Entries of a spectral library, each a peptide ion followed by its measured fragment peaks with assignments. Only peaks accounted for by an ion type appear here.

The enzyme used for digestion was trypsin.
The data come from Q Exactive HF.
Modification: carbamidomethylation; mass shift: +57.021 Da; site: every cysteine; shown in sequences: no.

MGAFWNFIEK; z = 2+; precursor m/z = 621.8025
- 86.097 (100.0) <imm. L/I>
- 87.056 (8.6) <imm. N>
- 101.071 (8.9) <int GA-CO>
- 102.055 (8.2) <imm. E>
- 104.053 (66.8) <imm. M>
- 120.081 (65.5) <imm. F>
- 129.066 (5.5) <int GA>
- 129.102 (25.1) <y1-H2O>
- 130.087 (12.1) <y1-NH3>
- 147.113 (20.7) <y1>
- 159.091 (23.2) <imm. W>
- 161.074 (10.7) <a2>
- 189.069 (60.9) <b2>
- 215.138 (5.2) <int IE-CO>
- 233.164 (6.1) <int FI-CO>
- 234.122 (2.3) <int NF-CO>
- 243.133 (2.9) <int IE>
- 258.144 (11.6) <y2-H2O>
- 260.106 (40.4) <b3>
- 261.159 (2.8) <int FI>
- 262.118 (8.2) <int NF>
- 276.155 (7.9) <y2>
- 301.128 (13.9) <int WN>
- 306.160 (6.0) <int FW-CO>
- 334.153 (8.3) <int FW>
- 375.202 (2.8) <int NFI>
- 379.178 (3.5) <a4>
- 389.240 (13.2) <y3>
- 407.170 (1.9) <b4>
- 448.198 (20.1) <int FWN>
- 536.310 (10.6) <y4>
- 595.266 (1.7) <int FWNF>
- 633.324 (2.0) <y5-NH3>
- 650.350 (12.8) <y5>
- 836.425 (17.2) <y6>
- 983.506 (10.4) <y7>
- 1111.552 (3.4) <y9>
Confidence: 0.99

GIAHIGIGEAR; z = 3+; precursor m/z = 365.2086
- 84.045 (1.6) <imm. E-H2O>
- 86.097 (100.0) <imm. L/I>
- 102.055 (1.3) <imm. E>
- 110.071 (11.6) <imm. H>
- 112.087 (1.3) <imm. R-NH3>
- 143.118 (35.0) <a2>
- 157.133 (2.8) <int IA-CO>
- 158.092 (3.1) <y1-NH3>
- 159.076 (2.1) <int GE-CO>
- 171.113 (3.8) <b2>
- 175.119 (10.0) <y1>
- 179.097 (1.5) <y3-H2O^2>
- 181.108 (6.2) <int AH-CO>
- 185.130 (1.9) <int IA>
- 187.071 (1.9) <int GE>
- 209.103 (26.0) <int AH>
- 223.156 (3.6) <int HI-CO>
- 229.132 (3.0) <y2-NH3>
- 246.156 (16.3) <y2>
- 251.149 (3.6) <int HI>
- 322.186 (5.5) <int IAH>
- 351.212 (1.5) <a4>
- 375.197 (1.9) <y3>
- 379.209 (3.4) <b4>
- 415.196 (1.1) <y4-NH3>
- 426.740 (2.1) <y8^2>
- 432.219 (12.5) <y4>
- 521.320 (1.6) <a6>
- 545.306 (1.3) <y5>
- 549.313 (3.8) <b6>
- 585.299 (1.1) <y6-NH3>
- 602.325 (14.5) <y6>
- 715.408 (12.4) <y7>
Confidence: 0.99

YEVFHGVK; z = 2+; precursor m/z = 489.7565
- 72.081 (21.9) <imm. V>
- 84.045 (5.9) <imm. E-H2O>
- 84.081 (13.8) <imm. K-NH3>
- 102.055 (8.2) <imm. E>
- 110.071 (18.9) <imm. H>
- 120.081 (35.2) <imm. F>
- 129.102 (16.8) <y1-H2O>
- 130.086 (10.9) <y1-NH3>
- 136.076 (100.0) <imm. Y>
- 147.113 (18.0) <y1>
- 157.096 (1.3) <int GV>
- 195.087 (3.6) <int HG>
- 265.118 (25.1) <a2>
- 285.133 (3.8) <int FH>
- 293.112 (12.1) <b2>
- 294.156 (3.8) <int HGV>
- 303.203 (8.1) <y3>
- 342.156 (1.7) <int FHG>
- 384.202 (4.3) <int VFH>
- 440.261 (8.7) <y4>
- 441.223 (5.2) <int VFHG>
- 587.329 (7.7) <y5>
- 686.401 (9.5) <y6>
- 797.424 (1.3) <y7-H2O>
Confidence: 0.99

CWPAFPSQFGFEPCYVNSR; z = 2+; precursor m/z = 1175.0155
- 167.082 (1.5) <int PS-H2O>
- 169.097 (38.6) <int PA>
- 175.119 (5.8) <y1>
- 185.092 (2.0) <int PS>
- 216.097 (2.0) <int SQ>
- 245.127 (2.5) <y2-NH3>
- 258.090 (2.5) <int PC>
- 262.151 (3.4) <y2>
- 295.140 (8.3) <int PSQ-H2O>
- 313.150 (9.8) <int PSQ>
- 316.165 (20.1) <int PAF>
- 319.122 (68.4) <a2>
- 329.107 (3.4) <b2-H2O>
- 347.116 (42.5) <b2>
- 355.176 (3.5) <int WPA>
- 359.164 (3.1) <y3-NH3>
- 376.193 (9.6) <y3>
- 413.219 (2.3) <int PAFP>
- 444.169 (12.0) <b3>
- 460.219 (6.1) <int FPSQ>
- 475.262 (7.3) <y4>
- 487.212 (3.9) <a4>
- 500.248 (1.5) <int PAFPS>
- 515.206 (11.7) <b4>
- 520.220 (3.4) <int PCYV>
- 628.308 (3.6) <int PAFPSQ>
- 634.277 (12.2) <a5>
- 638.324 (5.7) <y5>
- 662.273 (5.3) <b5>
- 664.304 (3.7) <int PSQFGF>
- 798.356 (2.9) <y6>
- 835.376 (2.0) <y14-H2O^2>
- 835.863 (1.8) <y14-NH3^2>
- 844.377 (5.8) <y14^2>
- 878.381 (6.5) <y7-NH3>
- 895.407 (70.8) <y7>
- 917.910 (4.9) <y15^2>
- 1001.956 (2.3) <y17^2>
- 1006.432 (2.0) <y8-H2O>
- 1024.449 (13.0) <y8>
- 1171.519 (8.4) <y9>
- 1211.523 (1.7) <y10-NH3>
- 1228.541 (31.1) <y10>
- 1375.609 (24.7) <y11>
- 1486.638 (3.8) <y12-NH3>
- 1503.668 (5.5) <y12>
- 1590.700 (10.8) <y13>
- 1669.740 (5.6) <y14-H2O>
- 1670.735 (9.0) <y14-NH3>
- 1687.751 (100.0) <y14>
- 1817.800 (1.5) <y15-NH3>
- 1834.833 (11.7) <y15>
- 1905.869 (5.3) <y16>
- 1985.890 (1.6) <y17-NH3>
- 2002.906 (17.6) <y17>
Confidence: 0.99

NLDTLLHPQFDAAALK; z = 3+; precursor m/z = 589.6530
- 129.102 (21.0) <y1-H2O>
- 130.086 (18.3) <y1-NH3>
- 147.112 (31.5) <y1>
- 187.144 (4.2) <int TL-CO>
- 189.087 (2.3) <int DT-CO>
- 197.128 (2.2) <int TL-H2O>
- 198.124 (2.6) <int PQ-CO>
- 199.071 (2.7) <int DT-H2O>
- 200.139 (100.0) <a2>
- 201.123 (7.2) <int LD-CO>
- 211.107 (9.3) <b2-NH3>
- 214.118 (3.9) <int AAA>
- 215.139 (4.0) <int TL>
- 217.081 (6.5) <int DT>
- 223.155 (7.4) <int LH-CO>
- 226.118 (10.5) <int PQ>
- 228.134 (16.3) <b2>
- 229.118 (2.9) <int LD>
- 235.119 (3.6) <int HP>
- 242.186 (3.6) <y2-H2O>
- 251.150 (15.3) <int LH>
- 260.196 (18.5) <y2>
- 312.155 (21.8) <int LDT-H2O>
- 326.134 (2.1) <b3-NH3>
- 330.166 (13.0) <int LDT>
- 331.233 (8.3) <y3>
- 364.233 (3.6) <int LLH>
- 373.186 (4.3) <int PQF>
- 402.272 (4.8) <y4>
- 443.249 (4.1) <int LDTL>
- 465.282 (3.8) <int TLLH>
- 473.308 (12.9) <y5>
- 480.760 (11.7) <y9^2>
- 488.212 (11.3) <int PQFD>
- 540.288 (6.5) <y10-H2O^2>
- 549.291 (9.4) <y10^2>
- 559.250 (6.4) <int PQFDA>
- 630.288 (7.3) <int PQFDAA>
- 662.375 (2.7) <y12^2>
- 712.898 (3.9) <y13^2>
- 735.400 (10.2) <y7>
- 770.411 (6.7) <y14^2>
- 846.437 (3.0) <y8-NH3>
- 863.458 (5.7) <y8>
- 960.512 (56.3) <y9>
- 1079.561 (3.8) <y10-H2O>
- 1097.573 (7.5) <y10>
Confidence: 0.99

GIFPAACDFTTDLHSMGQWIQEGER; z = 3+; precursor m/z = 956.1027
- 201.123 (16.5) <int DL-CO>
- 217.132 (9.8) <int FP-CO>
- 229.117 (5.2) <int DL>
- 240.134 (30.6) <int PAA>
- 242.148 (8.7) <int IQ>
- 245.127 (13.3) <int FP>
- 251.148 (5.1) <int LH>
- 276.064 (11.9) <int CD>
- 300.169 (4.9) <b3-H2O>
- 316.164 (11.1) <int FPA>
- 318.181 (5.1) <b3>
- 347.102 (9.5) <int ACD>
- 361.183 (27.9) <y3>
- 372.165 (4.1) <int GQW>
- 400.164 (14.8) <int PAAC>
- 423.132 (4.6) <int CDF>
- 490.227 (14.5) <y4>
- 601.263 (10.0) <y5-NH3>
- 618.285 (37.0) <y5>
- 662.264 (10.6) <int PAACDF>
- 720.323 (10.4) <y12-H2O^2>
- 729.327 (20.9) <y12^2>
- 731.370 (29.4) <y6>
- 785.874 (5.4) <y13^2>
- 917.448 (33.6) <y7>
- 935.435 (4.7) <y16-H2O^2>
- 944.423 (5.1) <y16^2>
- 1009.461 (5.5) <y17-NH3^2>
- 1017.960 (10.0) <y17^2>
- 1045.507 (17.5) <y8>
- 1075.477 (10.2) <y18^2>
- 1102.520 (64.0) <y9>
- 1146.481 (10.8) <y19-H2O^2>
- 1155.497 (11.0) <y19^2>
- 1156.007 (19.6) <y19^2 isotope>
- 1191.019 (18.3) <y20^2>
- 1191.525 (29.3) <y20^2 isotope>
- 1226.549 (21.1) <y21^2>
- 1233.561 (46.6) <y10>
- 1266.561 (11.6) <y22-NH3^2>
- 1275.054 (20.3) <y22^2>
- 1303.594 (9.0) <y11-NH3>
- 1320.597 (100.0) <y11>
- 1439.652 (4.6) <y12-H2O>
- 1440.638 (5.1) <y12-NH3>
- 1457.660 (55.1) <y12>
- 1570.750 (24.0) <y13>
- 1685.737 (12.5) <y14>
- 1786.799 (9.3) <y15>
- 1787.788 (11.3) <y15 isotope>
- 1887.843 (9.5) <y16>
Confidence: 0.99